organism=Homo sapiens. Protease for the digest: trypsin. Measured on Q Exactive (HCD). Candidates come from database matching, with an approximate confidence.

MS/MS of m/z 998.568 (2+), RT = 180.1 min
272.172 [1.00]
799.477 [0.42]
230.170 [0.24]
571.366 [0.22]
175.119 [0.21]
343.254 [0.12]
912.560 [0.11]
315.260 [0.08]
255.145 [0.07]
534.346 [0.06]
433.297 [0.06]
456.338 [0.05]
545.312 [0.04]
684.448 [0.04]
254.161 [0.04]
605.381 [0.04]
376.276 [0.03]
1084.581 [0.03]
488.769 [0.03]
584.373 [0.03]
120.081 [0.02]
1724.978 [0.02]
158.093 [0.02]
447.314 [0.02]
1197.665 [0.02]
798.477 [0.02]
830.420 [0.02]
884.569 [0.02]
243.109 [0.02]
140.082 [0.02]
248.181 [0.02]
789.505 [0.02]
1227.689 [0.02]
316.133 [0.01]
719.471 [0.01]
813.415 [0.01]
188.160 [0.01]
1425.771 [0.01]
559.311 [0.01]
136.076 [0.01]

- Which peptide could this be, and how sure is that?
  (+229.16)-ILDIDIPMSVGIIDPR - 99%

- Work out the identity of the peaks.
  y(1)-NH3 158.09, y(1) 175.12, cleaved tag 230.17, y(2)-H2O 254.16, y(2)-NH3 255.15, y(2) 272.17, a(1) 315.26, internal PMS 316.13, b(1) 343.25, b(2) 456.34, b(3) 571.37, b(4) 684.45, b(5) 799.48, a(6) 884.57, b(6) 912.56, y(10) 1084.58, y(11) 1197.67, b(9) 1227.69, y(13) 1425.77, b(14) 1724.98